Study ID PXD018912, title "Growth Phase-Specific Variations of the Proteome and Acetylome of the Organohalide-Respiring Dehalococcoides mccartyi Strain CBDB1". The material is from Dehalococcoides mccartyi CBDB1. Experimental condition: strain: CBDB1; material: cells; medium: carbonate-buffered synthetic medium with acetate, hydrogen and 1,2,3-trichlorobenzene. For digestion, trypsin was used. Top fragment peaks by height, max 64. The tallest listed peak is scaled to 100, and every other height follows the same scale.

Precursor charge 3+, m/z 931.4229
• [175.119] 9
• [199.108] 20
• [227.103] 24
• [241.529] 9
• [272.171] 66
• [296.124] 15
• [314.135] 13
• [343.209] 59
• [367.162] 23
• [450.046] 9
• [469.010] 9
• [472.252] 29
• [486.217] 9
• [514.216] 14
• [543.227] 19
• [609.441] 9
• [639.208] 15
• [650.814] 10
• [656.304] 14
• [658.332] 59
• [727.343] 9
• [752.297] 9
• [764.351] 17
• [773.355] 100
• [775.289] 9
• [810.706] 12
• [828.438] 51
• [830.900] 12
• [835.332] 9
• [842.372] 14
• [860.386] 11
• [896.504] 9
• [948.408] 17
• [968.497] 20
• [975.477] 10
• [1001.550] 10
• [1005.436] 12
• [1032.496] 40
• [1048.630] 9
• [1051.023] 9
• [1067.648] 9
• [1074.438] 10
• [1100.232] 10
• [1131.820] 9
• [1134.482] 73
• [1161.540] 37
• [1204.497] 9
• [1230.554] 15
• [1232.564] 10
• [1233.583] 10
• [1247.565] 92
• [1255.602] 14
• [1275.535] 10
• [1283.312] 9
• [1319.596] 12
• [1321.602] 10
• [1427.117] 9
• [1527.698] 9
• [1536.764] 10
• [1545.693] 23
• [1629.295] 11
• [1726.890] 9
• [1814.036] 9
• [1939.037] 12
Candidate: IGEPVC(+57.02)ADYEIPESAEGM(+15.99)GLWEAPR
Probability correct: 0.99
Molecular formula: C121H182N30O42S2 | Calculated monoisotopic mass: 2791.2469 Da | Share of listed intensity explained: 70% | Backbone bonds with an ion: 17 of 24 | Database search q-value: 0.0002 | Order taken from the database: I1-C6, P12-E13, G19-L20
Interpreted peaks: 175.119 [y1], 199.108 [int(EP-CO)], 227.103 [int(EP)], 272.171 [y2], 296.124 [int(PES-H2O)], 314.135 [int(PES)], 343.209 [y3], 472.252 [y4], 514.216 [int(PESAE)], 543.227 [int(PVC(+57.02)AD)], 656.304 [b6], 658.332 [y5], 727.343 [b7], 764.351 [y14-H2O 2+], 773.355 [y14 2+], 828.438 [y7], 842.372 [b8], 968.497 [y9-CH4SO], 975.477 [y8], 1005.436 [b9], 1032.496 [y9], 1134.482 [b10], 1161.540 [y10], 1232.564 [y11], 1247.565 [b11], 1255.602 [y12-CH4SO], 1319.596 [y12], 1527.698 [y14-H2O], 1545.693 [y14]